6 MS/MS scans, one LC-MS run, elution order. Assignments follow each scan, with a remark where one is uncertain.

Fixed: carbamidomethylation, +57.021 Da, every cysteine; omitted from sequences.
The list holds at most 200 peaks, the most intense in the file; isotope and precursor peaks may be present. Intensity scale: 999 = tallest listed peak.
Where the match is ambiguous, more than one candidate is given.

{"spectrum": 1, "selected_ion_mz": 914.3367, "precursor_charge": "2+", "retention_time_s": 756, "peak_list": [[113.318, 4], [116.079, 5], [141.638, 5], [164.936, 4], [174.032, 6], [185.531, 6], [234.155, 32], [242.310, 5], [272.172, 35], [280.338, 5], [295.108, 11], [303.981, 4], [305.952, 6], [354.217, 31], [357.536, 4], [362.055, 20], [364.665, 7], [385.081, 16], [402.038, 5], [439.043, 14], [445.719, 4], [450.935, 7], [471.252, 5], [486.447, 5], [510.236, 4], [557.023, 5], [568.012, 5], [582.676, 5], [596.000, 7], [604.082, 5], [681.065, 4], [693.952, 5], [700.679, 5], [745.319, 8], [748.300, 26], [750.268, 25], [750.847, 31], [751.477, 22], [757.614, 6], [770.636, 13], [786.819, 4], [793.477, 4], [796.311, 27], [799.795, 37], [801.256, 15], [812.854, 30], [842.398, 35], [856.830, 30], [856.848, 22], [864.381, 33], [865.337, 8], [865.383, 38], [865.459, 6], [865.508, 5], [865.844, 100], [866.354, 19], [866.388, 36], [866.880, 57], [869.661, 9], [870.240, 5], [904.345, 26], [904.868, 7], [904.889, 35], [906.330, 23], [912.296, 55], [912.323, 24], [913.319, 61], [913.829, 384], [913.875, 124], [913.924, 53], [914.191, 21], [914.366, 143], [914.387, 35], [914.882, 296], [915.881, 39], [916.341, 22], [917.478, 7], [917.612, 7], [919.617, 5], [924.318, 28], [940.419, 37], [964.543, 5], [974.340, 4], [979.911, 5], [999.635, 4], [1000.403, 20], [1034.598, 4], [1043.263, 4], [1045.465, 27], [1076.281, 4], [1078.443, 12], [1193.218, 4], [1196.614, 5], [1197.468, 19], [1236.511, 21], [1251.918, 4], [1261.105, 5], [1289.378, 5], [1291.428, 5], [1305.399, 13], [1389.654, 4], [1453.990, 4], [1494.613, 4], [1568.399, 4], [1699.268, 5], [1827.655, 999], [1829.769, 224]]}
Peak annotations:
mz,ion
912.296,y8
750.268,y13^2+
799.795,y14^2+ +V
916.341,b8
1197.468,b11 +HGS
865.337,prec-H3PO4^2+
1827.655,prec
Candidate: NDVDDEEVHGSSDDS(ph)K - 0.55; alternatively NDVDDEEVHGSS(ph)DDSK - 0.30
These differ only in where the modification sits.

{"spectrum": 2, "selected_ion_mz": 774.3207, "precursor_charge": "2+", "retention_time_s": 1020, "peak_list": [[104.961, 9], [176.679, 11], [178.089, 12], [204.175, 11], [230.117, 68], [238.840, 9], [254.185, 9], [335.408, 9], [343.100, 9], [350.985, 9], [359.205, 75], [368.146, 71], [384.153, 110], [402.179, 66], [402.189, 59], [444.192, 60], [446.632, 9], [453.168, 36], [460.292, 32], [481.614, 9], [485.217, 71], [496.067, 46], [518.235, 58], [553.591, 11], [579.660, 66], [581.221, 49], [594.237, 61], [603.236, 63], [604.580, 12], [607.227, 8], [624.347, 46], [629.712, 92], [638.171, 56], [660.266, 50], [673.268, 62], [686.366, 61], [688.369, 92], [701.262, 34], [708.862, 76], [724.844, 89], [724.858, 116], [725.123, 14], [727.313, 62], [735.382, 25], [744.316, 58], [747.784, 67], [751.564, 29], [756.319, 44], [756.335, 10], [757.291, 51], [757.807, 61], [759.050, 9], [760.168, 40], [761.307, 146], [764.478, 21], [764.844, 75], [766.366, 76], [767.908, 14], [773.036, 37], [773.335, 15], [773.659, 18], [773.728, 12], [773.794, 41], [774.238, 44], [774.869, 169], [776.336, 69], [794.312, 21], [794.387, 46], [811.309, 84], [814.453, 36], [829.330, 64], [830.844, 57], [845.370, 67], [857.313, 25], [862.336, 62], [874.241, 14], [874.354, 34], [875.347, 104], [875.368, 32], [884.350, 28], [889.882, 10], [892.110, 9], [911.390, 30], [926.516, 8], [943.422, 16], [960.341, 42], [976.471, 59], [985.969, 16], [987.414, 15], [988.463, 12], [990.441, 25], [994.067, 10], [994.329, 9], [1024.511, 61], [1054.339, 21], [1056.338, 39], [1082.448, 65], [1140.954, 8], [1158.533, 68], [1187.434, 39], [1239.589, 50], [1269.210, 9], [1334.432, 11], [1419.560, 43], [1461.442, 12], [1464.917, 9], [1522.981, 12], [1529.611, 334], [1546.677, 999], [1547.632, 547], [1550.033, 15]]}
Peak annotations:
mz,ion
359.205,y3 +PSR
874.354,y7
987.414,y8 +L
1419.560,y12
230.117,b2 +QT
845.370,b8
857.313,y7-NH3
485.217,y8-H2O^2+
1187.434,y10-NH3
594.237,y10-NH3^2+
384.153,b4-NH3
1547.632,prec
Candidate: QTNGCLNGY(ph)TPSR - 0.60; alternatively QTNGCLNGYT(ph)PSR - 0.25
These differ only in where the modification sits.

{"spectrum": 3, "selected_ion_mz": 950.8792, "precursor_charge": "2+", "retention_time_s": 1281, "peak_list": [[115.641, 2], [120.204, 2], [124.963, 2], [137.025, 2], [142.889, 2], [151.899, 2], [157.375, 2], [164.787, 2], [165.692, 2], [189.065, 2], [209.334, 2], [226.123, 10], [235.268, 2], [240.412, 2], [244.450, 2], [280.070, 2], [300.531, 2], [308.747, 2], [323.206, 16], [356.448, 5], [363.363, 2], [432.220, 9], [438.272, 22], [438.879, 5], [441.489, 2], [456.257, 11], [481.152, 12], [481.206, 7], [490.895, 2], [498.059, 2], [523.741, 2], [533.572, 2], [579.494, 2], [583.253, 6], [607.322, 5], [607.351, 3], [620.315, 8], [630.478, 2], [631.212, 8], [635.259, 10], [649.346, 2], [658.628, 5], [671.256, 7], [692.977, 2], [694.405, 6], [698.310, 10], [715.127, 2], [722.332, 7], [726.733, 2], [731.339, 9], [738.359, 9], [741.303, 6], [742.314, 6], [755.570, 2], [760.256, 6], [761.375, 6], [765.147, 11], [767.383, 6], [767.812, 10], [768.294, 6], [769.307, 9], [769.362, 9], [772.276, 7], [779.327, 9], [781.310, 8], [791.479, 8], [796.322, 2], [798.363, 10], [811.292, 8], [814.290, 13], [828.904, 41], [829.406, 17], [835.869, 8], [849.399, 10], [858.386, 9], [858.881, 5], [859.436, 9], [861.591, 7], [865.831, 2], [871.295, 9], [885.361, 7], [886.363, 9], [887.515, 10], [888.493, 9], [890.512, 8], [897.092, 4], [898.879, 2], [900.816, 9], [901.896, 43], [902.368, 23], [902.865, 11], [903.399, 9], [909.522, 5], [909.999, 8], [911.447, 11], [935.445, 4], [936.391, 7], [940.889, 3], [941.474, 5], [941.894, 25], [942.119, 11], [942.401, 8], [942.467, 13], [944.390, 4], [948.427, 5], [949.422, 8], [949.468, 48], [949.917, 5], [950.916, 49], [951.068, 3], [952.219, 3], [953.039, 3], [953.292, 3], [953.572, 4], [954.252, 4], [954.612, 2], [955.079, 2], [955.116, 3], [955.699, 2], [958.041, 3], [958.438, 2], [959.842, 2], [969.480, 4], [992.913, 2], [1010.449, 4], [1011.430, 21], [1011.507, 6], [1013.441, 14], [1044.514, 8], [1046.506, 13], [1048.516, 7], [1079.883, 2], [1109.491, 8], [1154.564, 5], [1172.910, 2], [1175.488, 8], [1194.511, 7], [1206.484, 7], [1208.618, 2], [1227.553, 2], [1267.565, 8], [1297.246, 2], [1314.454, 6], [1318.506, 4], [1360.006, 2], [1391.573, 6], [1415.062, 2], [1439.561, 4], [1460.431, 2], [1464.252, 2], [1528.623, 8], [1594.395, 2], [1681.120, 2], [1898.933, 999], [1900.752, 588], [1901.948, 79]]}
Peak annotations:
mz,ion
583.253,y5
1528.623,y12
631.212,b5
760.256,b6 +E
1318.506,b10
871.295,b7-H2O
901.896,prec-H3PO4^2+
1900.752,prec
Candidate: DQEEEEEKWDATS(ph)PK - 0.50; alternatively DQEEEEEKWDAT(ph)SPK - 0.10
These differ only in where the modification sits.

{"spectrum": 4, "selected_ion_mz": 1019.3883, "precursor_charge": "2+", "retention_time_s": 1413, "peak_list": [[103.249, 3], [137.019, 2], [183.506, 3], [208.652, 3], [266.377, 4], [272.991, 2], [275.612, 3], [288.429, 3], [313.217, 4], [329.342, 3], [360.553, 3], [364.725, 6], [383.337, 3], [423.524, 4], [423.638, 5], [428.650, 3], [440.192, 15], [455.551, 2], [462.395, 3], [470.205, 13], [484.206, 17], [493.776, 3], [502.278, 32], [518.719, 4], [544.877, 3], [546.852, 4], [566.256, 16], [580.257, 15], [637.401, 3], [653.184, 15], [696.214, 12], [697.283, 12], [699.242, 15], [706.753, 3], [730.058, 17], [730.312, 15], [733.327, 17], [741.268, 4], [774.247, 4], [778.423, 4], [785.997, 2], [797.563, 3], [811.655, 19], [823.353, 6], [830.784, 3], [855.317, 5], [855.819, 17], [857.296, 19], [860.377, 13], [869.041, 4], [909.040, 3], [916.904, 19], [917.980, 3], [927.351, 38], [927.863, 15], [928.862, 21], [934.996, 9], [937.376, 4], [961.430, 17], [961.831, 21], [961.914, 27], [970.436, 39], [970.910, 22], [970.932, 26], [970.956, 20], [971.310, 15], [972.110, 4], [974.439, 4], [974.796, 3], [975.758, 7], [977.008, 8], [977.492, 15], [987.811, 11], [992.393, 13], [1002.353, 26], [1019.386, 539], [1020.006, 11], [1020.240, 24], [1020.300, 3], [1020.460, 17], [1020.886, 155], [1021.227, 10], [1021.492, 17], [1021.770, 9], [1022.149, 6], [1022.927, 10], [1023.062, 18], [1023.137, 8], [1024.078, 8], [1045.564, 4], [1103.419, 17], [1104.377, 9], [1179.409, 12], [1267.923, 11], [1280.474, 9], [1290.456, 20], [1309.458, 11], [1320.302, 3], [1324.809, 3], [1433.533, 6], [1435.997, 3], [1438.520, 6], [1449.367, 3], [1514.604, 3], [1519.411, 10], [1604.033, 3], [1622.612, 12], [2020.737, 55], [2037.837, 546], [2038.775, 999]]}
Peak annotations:
mz,ion
580.257,y5
1179.409,y10
1622.612,y13 +WQE
855.317,y14^2+ +S
927.351,y16^2+ +GS
730.312,b7
1290.456,y11-H2O
Candidate: SPGSSWQEY(ph)GPSDTCGSR - 0.70; alternatively SPGSSWQEYGPS(ph)DTCGSR - 0.15
These differ only in where the modification sits.

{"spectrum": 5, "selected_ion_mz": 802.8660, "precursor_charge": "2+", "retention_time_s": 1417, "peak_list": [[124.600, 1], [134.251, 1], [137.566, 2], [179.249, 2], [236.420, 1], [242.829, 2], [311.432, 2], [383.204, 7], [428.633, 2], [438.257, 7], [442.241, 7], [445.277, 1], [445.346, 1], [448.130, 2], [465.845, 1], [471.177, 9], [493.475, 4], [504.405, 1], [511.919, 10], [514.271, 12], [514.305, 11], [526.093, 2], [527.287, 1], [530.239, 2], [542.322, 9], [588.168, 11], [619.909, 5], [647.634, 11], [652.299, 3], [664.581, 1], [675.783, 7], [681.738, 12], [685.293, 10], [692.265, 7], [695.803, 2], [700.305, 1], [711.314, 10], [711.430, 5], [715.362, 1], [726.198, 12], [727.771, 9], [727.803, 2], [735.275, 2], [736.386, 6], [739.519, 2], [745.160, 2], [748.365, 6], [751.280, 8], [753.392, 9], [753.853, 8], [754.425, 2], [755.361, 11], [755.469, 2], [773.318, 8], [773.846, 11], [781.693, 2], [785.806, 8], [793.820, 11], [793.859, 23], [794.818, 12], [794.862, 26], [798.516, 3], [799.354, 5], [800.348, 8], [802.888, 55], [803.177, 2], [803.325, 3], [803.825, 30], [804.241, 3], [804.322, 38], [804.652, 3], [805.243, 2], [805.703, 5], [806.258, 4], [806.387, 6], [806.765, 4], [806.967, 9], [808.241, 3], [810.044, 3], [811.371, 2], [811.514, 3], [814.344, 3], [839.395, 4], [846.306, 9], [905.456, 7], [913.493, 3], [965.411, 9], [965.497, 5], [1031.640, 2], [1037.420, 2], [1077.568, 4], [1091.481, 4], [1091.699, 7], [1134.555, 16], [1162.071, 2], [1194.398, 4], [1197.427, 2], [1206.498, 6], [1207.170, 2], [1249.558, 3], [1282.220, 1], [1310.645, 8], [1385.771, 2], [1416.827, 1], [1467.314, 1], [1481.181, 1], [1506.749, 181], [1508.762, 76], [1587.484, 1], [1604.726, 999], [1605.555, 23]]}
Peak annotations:
mz,ion
514.271,y4
806.387,y6 +YE
905.456,y7 +V
1134.555,y10 +GTA
471.177,b3 +RFS(ph)
799.354,b7
383.204,y3-NH3
793.859,prec-H2O^2+
1604.726,prec
Candidate: RFS(ph)GTAVYENPQR - 0.50; alternatively RFSGTAVY(ph)ENPQR - 0.05
These differ only in where the modification sits.

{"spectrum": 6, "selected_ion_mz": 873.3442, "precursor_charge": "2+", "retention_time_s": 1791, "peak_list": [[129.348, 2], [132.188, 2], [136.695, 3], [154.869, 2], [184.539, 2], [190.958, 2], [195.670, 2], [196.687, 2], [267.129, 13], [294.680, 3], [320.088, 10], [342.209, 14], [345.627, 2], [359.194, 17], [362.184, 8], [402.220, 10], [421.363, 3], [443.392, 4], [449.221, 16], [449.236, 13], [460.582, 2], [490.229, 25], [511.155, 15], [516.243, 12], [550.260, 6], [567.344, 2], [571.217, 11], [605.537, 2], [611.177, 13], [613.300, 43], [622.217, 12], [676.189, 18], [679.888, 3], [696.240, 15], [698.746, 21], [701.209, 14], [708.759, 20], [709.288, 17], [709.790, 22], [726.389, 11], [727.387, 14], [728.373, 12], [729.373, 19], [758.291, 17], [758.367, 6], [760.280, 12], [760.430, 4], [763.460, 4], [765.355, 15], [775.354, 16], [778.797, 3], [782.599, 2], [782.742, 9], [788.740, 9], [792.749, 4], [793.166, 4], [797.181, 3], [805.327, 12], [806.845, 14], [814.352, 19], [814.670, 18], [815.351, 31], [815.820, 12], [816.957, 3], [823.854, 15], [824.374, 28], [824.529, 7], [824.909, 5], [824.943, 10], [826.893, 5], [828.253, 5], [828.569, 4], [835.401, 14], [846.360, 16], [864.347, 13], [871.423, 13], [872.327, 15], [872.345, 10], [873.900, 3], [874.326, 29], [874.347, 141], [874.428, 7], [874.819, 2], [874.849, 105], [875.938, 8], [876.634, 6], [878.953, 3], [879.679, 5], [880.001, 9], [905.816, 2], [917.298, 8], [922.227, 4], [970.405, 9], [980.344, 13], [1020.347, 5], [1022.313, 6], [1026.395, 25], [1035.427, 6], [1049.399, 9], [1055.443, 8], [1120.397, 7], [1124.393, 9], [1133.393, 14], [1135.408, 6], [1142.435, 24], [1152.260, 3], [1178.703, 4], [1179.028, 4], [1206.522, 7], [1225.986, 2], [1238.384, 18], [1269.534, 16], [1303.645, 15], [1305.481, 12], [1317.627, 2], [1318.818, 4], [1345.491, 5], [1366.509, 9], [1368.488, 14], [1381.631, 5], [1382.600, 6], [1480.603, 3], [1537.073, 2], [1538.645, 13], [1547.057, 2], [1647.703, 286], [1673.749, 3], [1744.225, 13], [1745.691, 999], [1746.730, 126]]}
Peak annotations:
mz,ion
516.243,y4
613.300,y5 +P
726.389,y6 +I
1366.509,y10
1133.393,b8
1345.491,b10 +PD
362.184,b3-H2O
449.221,b4-H3PO4
550.260,b5-H3PO4
1035.427,b8-H3PO4
864.347,prec-H2O^2+
1745.691,prec
Candidate: HELS(ph)TEY(ph)IPDPER - 0.50; alternatively HELST(ph)EY(ph)IPDPER - 0.25; alternatively HELS(ph)T(ph)EYIPDPER - 0.15
These differ only in where the modification sits.

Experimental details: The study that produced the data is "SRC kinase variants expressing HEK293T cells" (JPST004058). The specimen is from Homo sapiens. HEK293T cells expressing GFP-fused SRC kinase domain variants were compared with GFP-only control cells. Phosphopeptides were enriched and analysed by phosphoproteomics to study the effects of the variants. Conditions of this sample: strain: HEK293T; material: cell lysate; extract: TiO2 phosphopeptide enrichment. Enzymatic digestion was performed using trypsin.